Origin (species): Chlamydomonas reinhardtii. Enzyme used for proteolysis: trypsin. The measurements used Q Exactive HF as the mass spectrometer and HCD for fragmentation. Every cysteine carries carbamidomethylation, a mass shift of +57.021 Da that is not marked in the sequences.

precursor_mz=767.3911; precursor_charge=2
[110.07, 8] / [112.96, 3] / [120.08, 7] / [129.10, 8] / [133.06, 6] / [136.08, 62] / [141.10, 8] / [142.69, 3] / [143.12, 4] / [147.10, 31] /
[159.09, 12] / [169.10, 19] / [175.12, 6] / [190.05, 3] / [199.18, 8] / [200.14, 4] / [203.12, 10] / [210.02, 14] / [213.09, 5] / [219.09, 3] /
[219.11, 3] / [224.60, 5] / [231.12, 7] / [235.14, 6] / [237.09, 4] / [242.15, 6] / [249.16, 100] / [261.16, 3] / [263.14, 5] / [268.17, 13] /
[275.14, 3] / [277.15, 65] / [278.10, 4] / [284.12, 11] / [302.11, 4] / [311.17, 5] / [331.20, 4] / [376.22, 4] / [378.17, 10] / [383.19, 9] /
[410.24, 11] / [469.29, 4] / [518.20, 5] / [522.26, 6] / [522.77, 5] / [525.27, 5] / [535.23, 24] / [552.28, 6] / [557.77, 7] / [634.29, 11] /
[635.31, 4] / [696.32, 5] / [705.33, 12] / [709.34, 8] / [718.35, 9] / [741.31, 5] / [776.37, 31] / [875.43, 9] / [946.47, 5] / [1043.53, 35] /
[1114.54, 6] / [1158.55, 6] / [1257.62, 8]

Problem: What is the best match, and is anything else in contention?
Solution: LYVDPAVAAVCNNK, 0.99

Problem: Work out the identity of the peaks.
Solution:
249.16 a2
277.15 b2
136.08 Imm-Y
1043.53 y10
776.37 y7
535.23 y4
169.10 PA internal
268.17 PAV internal
705.33 y6
634.29 y5
284.12 DPA internal
410.24 PAVAA internal
378.17 YVD internal
875.43 y8
383.19 VDPA internal
1257.62 y12
129.10 y1-18
141.10 PA-28 internal
235.14 YV-28 internal
1158.55 y11
242.15 AVA internal
522.26 y10^2+
263.14 YV internal
946.47 y9
213.09 DP internal
518.20 y4-17
376.22 b3
261.16 y2

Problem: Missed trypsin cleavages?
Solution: No site was missed.

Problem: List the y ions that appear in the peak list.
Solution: y2, y4, y5, y6, y7, y8, y9, y10, y11 and y12.

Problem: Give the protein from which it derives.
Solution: Pherophorin-C3 protein (CHLRE_06g278162v5, Q3HTK4), residues 317 to 330.